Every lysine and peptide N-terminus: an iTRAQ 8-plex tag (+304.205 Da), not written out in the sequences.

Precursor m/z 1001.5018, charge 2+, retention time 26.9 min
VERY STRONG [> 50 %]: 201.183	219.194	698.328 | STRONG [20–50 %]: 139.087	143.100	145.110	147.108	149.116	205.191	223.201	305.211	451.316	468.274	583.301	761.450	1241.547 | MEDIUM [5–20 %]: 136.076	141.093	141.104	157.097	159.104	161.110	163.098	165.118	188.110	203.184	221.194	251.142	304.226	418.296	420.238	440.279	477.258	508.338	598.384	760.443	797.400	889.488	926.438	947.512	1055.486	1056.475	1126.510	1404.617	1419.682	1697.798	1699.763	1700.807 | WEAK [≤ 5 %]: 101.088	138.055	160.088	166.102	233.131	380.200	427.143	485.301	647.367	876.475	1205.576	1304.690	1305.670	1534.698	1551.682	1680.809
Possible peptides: {"YDDVEEAN(deam)YFK": "near certain, 99%"}
Modifications: deamidation on N8; Formula: C77[13C]14H132N18[15N]2O30; Theoretical neutral mass: 2000.9829 Da; Backbone bonds with an ion: 10 of 10; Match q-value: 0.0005; Neutral mass: 2000.989 Da; Residues whose order the peaks leave open: none
Labelled peaks:
m/z 698.328: b3
m/z 451.316: y1
m/z 583.301: b2
m/z 468.274: b1
m/z 1241.547: b8
m/z 761.450: y3
m/z 305.211: whole tag
m/z 136.076: imm. Y
m/z 926.438: b5
m/z 797.400: b4
m/z 1055.486: b6
m/z 598.384: y2
m/z 440.279: a1
m/z 1126.510: b7
m/z 947.512: y5
m/z 1419.682: y9
m/z 1404.617: b9
m/z 1304.690: y8
m/z 876.475: y4
m/z 1551.682: b10
m/z 1205.576: y7
m/z 1534.698: y10

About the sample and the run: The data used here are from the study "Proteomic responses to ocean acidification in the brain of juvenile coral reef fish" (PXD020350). Species sampled: Acanthochromis polyacanthus. The sample: material: whole brain; time: juvenile, 5 weeks old; extract: protein, tryptic peptides, SCX fractionated; mixed channels: control and elevated CO2 (short-term, long-term, inter-generational) for sensitive and tolerant parental phenotypes. Proteolysis was carried out with trypsin. Spectra from Q Exactive HF.